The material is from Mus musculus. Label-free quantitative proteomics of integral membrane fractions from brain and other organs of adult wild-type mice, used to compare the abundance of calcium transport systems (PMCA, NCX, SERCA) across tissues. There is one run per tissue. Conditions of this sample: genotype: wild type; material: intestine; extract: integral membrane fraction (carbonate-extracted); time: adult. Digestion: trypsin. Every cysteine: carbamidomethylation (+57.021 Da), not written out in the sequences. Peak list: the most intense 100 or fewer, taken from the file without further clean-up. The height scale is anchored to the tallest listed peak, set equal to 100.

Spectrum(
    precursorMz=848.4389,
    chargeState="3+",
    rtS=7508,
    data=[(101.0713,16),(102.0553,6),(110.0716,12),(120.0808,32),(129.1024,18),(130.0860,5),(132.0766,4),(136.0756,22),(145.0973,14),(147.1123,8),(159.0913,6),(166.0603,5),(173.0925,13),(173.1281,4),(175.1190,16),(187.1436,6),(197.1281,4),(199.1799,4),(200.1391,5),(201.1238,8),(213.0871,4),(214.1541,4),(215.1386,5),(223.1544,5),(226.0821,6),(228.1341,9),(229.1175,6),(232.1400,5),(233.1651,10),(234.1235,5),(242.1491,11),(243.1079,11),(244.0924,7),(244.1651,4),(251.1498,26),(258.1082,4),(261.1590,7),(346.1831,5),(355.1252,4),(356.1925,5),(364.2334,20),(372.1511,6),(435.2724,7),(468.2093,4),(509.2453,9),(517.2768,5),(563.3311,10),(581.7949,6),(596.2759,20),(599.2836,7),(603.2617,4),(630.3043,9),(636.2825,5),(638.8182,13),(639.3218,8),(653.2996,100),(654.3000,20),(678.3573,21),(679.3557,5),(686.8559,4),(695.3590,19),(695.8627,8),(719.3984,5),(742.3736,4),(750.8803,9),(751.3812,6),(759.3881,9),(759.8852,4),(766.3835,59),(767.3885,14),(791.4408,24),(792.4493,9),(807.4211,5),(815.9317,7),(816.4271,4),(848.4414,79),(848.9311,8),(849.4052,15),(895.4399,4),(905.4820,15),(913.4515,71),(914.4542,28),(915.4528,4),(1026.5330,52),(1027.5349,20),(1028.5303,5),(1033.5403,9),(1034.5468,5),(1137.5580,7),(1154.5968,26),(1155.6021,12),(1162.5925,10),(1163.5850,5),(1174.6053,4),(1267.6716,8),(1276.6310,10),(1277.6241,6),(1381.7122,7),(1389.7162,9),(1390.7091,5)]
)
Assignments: 175.1190 y1 +R, 232.1400 y2 +G, 346.1831 y3 +N, 509.2453 y4 +Y, 596.2759 y5 +S, 653.2996 y6 +G, 766.3835 y7 +L, 913.4515 y8 +F, 1026.5330 y9 +L, 1154.5968 y10 +Q, 1267.6716 y11 +L, 1381.7122 y12 +N, 251.1498 b2 +LH, 364.2334 b3 +I, 435.2724 b4 +A, 563.3311 b5 +Q, 678.3573 b6 +D, 791.4408 b7 +I, 905.4820 b8 +N, 1033.5403 b9 +Q, 517.2768 b9++, 1162.5925 b10 +E, 581.7949 b10++, 1276.6310 b11 +N, 638.8182 b11++, 1389.7162 b12 +L, 695.3590 b12++, 759.3881 b13++ +Q, 815.9317 b14++ +L, 895.4399 y8-H2O, 1137.5580 y10-NH3, 630.3043 b11-NH3++, 750.8803 b13-NH3++, 807.4211 b14-NH3++, 223.1544 a2, 848.4414 precursor+++, 200.1391 internal IN-CO, 201.1238 internal DI-CO, 214.1541 internal LQ-CO, 228.1341 internal IN, 229.1175 internal DI, 233.1651 internal LF-CO, 242.1491 internal LQ, 243.1079 internal NQ, 244.0924 internal QD, 258.1082 internal QE, 261.1590 internal LF, 356.1925 internal INQ, 372.1511 internal NQE, 101.0713 Imm-Q, 102.0553 Imm-E, 110.0716 Imm-H, 120.0808 Imm-F, 136.0756 Imm-Y, 639.3218 b11++ iso1, 654.3000 y6 iso1, 679.3557 b6 iso1, 695.8627 b12++ iso1, 751.3812 b13-NH3++ iso1, 759.8852 b13++ iso1, 767.3885 y7 iso1, 792.4493 b7 iso1, 816.4271 b14++ iso1, 914.4542 y8 iso1, 915.4528 y8 iso2, 1027.5349 y9 iso1, 1028.5303 y9 iso2, 1034.5468 b9 iso1, 1155.6021 y10 iso1, 1277.6241 b11 iso1, 1390.7091 b12 iso1
Suggested sequence: LHIAQDINQENLQLFLGSYNGR, probability 0.99
Mods: none | Molecular formula: C112H175N33O35 | Monoisotopic mass: 2542.2928 Da | Matched intensity: 85% | Bonds covered: 20 of 21 | Protein match: Protein NDRG3 (Ndrg3, Q9QYF9) | Residues: 211-232 | Organism: Mus musculus | Observed mass: 2542.295 Da